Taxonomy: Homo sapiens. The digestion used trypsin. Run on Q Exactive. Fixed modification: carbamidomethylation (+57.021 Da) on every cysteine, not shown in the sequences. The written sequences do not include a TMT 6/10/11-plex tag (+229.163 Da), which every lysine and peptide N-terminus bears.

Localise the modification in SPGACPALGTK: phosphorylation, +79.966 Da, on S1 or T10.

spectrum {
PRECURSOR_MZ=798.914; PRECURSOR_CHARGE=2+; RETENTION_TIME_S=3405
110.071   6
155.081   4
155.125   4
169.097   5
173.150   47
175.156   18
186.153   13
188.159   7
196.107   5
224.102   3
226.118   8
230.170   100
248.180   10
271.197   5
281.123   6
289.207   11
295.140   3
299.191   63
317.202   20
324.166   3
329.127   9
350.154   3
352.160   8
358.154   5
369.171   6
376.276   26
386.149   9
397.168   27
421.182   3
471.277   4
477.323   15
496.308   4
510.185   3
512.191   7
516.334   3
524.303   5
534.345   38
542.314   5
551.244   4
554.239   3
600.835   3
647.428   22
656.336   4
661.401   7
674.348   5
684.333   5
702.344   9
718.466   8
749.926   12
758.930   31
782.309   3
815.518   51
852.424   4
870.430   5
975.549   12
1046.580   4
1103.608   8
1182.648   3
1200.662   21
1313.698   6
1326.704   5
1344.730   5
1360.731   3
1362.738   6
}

The modification is located at S1, i.e. S[+79.9663]PGACPALGTK. ion(s): b1 at 397.168, y3 at 534.345 and y6 at 815.518 | fits: S1 | does not fit: T10.

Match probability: 0.99
Peak identities:
376.276,y1
477.323,y2
534.345,y3
647.428,y4
718.466,y5
815.518,y6
975.549,y7
1046.580,y8
1103.608,y9
1200.662,y10
600.835,y10++
397.168,b1
551.244,b3
782.309,b5
516.334,y3-H2O
1182.648,y10-H2O
524.303,b4-H3PO4
684.333,b5-H3PO4
852.424,b7-H3PO4
369.171,a1
749.926,parent-H3PO4++
226.118,int(PGA)
329.127,int(ACP)
386.149,int(PGAC)
554.239,int(PGACPA)
230.170,cleaved tag